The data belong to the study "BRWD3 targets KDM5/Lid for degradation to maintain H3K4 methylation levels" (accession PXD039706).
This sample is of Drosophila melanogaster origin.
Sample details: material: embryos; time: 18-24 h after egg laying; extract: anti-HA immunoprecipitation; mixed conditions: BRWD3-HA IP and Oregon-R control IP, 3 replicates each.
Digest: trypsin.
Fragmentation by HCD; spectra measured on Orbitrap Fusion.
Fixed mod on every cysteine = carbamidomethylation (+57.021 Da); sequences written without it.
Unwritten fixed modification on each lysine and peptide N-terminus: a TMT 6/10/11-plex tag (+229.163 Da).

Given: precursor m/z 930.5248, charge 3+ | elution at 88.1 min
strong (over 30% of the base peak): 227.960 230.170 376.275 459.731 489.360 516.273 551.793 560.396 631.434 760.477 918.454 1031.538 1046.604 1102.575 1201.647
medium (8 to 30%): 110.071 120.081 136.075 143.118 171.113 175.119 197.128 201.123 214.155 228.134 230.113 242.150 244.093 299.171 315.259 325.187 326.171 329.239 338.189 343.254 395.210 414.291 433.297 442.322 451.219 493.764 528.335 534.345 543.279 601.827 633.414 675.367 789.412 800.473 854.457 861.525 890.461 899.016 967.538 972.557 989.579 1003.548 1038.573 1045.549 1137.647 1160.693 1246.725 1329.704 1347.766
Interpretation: LANM[Oxidation]NEIAVQLTSLGQTEAALK (very high)
Precursor mass error: +4.1 ppm; Matched intensity: 67%; Bond coverage: 20 of 21; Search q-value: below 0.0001; Protein match: Spectrin alpha chain (alpha-Spec, P13395); Protein positions: 1130-1151; Taxon: Drosophila melanogaster; Residues whose order the peaks leave open: S13-L14
Assigned peaks: y1 at 376.275; y2 at 489.360; y3 at 560.396; y4 at 631.434; y5 at 760.477; y6 at 861.525; y7 at 989.579; y8 at 1046.604; y10 at 1246.725; y11 at 1347.766; b1 at 343.254; b2 at 414.291; b3 at 528.335; b4 at 675.367; b5 at 789.412; b6 at 918.454; b7 at 1031.538; b8 at 1102.575; b9 at 1201.647; b10 at 1329.704; y7-NH3 at 972.557; b6-CH4SO at 854.457; b7-CH4SO at 967.538; b8-CH4SO at 1038.573; b9-CH4SO at 1137.647; a1 at 315.259; a6 at 890.461; a7 at 1003.548; int(AV-CO) at 143.118; int(AV) at 171.113; int(SL) at 201.123; int(QL-CO) at 214.155; int(VQ) at 228.134; int(QT) at 230.113; int(QL) at 242.150; int(NE) at 244.093; int(AVQ) at 299.171; cleaved tag at 230.170